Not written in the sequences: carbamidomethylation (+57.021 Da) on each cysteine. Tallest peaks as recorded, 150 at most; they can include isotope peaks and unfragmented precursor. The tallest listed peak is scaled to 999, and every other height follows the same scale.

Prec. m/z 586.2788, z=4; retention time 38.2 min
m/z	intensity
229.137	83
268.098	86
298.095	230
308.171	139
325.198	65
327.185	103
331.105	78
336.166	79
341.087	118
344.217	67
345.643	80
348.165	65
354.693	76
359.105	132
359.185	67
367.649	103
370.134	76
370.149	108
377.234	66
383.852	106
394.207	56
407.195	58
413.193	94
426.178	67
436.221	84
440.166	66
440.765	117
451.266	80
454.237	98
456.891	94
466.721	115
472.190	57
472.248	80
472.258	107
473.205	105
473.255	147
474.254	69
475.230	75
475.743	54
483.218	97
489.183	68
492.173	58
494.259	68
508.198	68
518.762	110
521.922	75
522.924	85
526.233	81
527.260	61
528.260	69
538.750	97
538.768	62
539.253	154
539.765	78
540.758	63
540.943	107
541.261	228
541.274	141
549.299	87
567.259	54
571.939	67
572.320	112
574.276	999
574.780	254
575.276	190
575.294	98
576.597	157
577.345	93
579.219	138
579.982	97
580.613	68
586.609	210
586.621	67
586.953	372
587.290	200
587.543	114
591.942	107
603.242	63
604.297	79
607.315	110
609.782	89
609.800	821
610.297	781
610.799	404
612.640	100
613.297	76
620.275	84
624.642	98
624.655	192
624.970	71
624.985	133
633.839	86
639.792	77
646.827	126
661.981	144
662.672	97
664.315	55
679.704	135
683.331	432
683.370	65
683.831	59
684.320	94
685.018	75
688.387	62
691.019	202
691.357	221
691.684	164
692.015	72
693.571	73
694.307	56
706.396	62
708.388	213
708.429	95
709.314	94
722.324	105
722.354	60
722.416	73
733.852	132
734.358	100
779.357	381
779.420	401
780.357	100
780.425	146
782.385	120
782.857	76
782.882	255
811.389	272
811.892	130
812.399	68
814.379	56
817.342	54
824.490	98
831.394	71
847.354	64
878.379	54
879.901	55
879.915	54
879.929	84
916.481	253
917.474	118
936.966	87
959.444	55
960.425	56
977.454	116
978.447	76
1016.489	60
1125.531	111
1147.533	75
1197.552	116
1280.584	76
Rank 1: [Gln->pyro-Glu]-QCSILHGPTFAACHAHVEPAR
P(correct): 99%
Also possible: n/a
Modified residues: cyclisation to pyroglutamate on the N-terminus | Explained intensity: 40% | Bond coverage: 14 of 20 | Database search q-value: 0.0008
Ions assigned: LHG internal (308.171); y3-H2O (325.198); a3 (331.105); b3-H2O (341.087); y6++ (354.693); b3 (359.105); SILH internal (451.266); y4-H2O (454.237); b4 (472.190); y4 (472.248); y14+++ (521.922); y9++ (538.750); b5-H2O (567.259); y10++ (574.276); y10++ isotope (574.780); y11++ (609.800); y11++ isotope (610.297); y11++ 2nd isotope (610.799); y12++ (683.331); y12++ isotope (683.831); y19+++ (691.019); y19+++ isotope (691.357); y6 (708.388); b6 (722.324); y13++ (733.852); y13++ isotope (734.358); b7 (779.357); y7 (779.420); b7 isotope (780.357); y7 isotope (780.425); y14++ (782.385); y8 (916.481); b9-H2O (959.444); b9-NH3 (960.425); b9 (977.454); y10 (1147.533)

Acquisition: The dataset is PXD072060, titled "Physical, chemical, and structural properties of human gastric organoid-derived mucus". The study covers Homo sapiens and Sus scrofa domesticus. Enzyme used for proteolysis: trypsin. The instrument was Bruker Daltonics timsTOF series.